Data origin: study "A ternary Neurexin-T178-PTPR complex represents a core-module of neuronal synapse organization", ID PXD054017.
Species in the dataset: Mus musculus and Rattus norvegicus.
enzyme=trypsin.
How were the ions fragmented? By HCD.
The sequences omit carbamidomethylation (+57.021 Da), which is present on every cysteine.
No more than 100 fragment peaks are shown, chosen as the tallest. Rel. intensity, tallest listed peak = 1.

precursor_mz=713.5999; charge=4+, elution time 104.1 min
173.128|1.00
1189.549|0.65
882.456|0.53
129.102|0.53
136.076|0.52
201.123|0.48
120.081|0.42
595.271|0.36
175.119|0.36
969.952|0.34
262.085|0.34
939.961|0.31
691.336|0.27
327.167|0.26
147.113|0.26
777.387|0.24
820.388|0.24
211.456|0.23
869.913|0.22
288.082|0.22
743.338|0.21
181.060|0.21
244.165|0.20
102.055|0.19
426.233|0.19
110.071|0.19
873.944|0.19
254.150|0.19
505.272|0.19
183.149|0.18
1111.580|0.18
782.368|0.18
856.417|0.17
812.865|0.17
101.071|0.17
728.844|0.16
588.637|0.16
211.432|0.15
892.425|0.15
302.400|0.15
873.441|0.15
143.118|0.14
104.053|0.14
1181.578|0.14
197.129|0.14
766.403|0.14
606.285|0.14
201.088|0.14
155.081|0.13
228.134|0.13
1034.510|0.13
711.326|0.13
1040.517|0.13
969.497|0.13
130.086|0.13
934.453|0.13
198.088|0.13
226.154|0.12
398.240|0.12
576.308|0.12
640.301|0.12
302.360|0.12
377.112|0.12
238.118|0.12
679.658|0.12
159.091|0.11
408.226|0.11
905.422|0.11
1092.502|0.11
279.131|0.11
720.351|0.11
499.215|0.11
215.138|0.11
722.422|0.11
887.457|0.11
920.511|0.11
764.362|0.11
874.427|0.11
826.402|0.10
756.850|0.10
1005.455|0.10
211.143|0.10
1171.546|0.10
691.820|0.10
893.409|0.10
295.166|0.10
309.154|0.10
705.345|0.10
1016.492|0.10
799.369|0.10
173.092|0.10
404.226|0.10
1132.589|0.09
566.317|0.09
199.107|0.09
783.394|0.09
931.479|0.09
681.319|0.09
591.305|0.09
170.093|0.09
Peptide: DGDAPLAAAAGVDLPGTAVPSGQEDATTAGR
Estimated confidence: probable, 90%
Modified residues: none | Molecular formula: C118H191N35O47 | Calculated monoisotopic mass: 2850.3632 Da | Matched intensity: 22% | Measured neutral mass: 2850.370 Da
Labelled peaks:
* 101.071 = imm Q
* 102.055 = imm E
* 175.119 = y1
* 288.082 = b3
* 404.226 = y4
* 505.272 = y5
* 576.308 = y6
* 595.271 = y12²⁺
* 640.301 = b7
* 691.336 = y7
* 711.326 = b8
* 764.362 = b9-H2O
* 782.368 = b9
* 799.369 = y17-NH3²⁺
* 820.388 = y8
* 892.425 = b11-H2O
* 1005.455 = y10
* 1092.502 = y11
* 1171.546 = y12-H2O
* 1189.549 = y12